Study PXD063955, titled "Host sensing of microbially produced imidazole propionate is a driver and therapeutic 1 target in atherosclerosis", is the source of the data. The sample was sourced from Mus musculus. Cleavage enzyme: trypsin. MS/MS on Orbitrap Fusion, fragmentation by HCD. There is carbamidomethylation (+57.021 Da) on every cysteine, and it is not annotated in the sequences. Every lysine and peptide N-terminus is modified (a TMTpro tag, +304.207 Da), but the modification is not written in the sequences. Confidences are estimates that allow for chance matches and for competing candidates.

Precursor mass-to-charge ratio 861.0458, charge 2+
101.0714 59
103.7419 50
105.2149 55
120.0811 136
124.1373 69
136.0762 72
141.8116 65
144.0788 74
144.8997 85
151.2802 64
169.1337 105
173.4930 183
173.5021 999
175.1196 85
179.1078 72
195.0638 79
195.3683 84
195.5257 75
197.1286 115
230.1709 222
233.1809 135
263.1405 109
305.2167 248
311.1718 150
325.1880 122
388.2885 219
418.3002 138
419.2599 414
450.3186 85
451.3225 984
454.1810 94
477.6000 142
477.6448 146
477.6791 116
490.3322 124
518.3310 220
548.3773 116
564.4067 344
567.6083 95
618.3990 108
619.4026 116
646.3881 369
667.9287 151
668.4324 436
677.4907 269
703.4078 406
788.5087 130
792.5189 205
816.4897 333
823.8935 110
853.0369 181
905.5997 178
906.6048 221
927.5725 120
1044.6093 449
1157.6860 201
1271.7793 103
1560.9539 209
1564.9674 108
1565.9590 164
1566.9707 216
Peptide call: NVQGIIDILK, probability 0.99
Modifications: only the fixed ones | Chemical formula: C66[13C]14H139N15[15N]4O21 | Protein's organism: Mus musculus | Stretches of unproven order: none
Identified fragments:
451.3225: y1+
1044.6093: b7+
419.2599: b1+
703.4078: b4+
646.3881: b3+
564.4067: y2+
816.4897: b5+
677.4907: y3+
305.2167: tag ion
518.3310: b2+
792.5189: y4+
1157.6860: b8+
905.5997: y5+
490.3322: a2+
618.3990: a3+
101.0714: imm. Q